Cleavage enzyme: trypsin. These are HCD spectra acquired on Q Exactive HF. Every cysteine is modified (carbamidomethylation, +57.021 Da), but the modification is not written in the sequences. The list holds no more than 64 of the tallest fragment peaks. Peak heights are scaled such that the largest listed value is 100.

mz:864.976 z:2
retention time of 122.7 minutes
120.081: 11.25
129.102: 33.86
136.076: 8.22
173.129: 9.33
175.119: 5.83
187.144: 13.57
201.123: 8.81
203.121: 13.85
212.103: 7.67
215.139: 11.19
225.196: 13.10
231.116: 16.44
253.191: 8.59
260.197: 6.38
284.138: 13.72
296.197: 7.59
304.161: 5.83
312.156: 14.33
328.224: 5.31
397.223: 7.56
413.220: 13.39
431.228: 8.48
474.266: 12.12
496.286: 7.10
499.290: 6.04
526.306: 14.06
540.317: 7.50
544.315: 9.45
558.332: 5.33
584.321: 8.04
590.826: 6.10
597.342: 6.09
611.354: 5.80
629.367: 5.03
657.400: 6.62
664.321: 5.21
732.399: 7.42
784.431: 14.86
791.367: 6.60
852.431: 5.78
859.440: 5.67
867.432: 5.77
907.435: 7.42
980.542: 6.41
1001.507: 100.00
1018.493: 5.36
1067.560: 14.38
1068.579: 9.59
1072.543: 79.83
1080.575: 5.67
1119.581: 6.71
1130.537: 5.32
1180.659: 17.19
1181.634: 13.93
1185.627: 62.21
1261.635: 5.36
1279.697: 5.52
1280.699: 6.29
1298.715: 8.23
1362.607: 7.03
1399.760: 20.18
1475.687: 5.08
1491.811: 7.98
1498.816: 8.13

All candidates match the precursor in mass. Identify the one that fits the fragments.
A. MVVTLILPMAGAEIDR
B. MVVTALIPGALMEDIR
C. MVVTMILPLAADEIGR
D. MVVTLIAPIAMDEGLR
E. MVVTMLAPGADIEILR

MVVTLIAPIAMDEGLR (D).

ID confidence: 0.99
Annotation: 175.12 (y1), 474.27 (y4), 791.37 (y7), 1001.51 (y9), 1072.54 (y10), 1185.63 (y11), 1298.72 (y12), 1399.76 (y13), 1498.82 (y14), 231.12 (b2), 431.23 (b4), 544.32 (b5), 657.40 (b6), 1280.70 (y12-H2O), 413.22 (b4-H2O), 526.31 (b5-H2O), 203.12 (a2), 173.13 (internal VT-CO), 187.14 (internal TL-CO), 201.12 (internal VT), 215.14 (internal TL), 328.22 (internal TLI)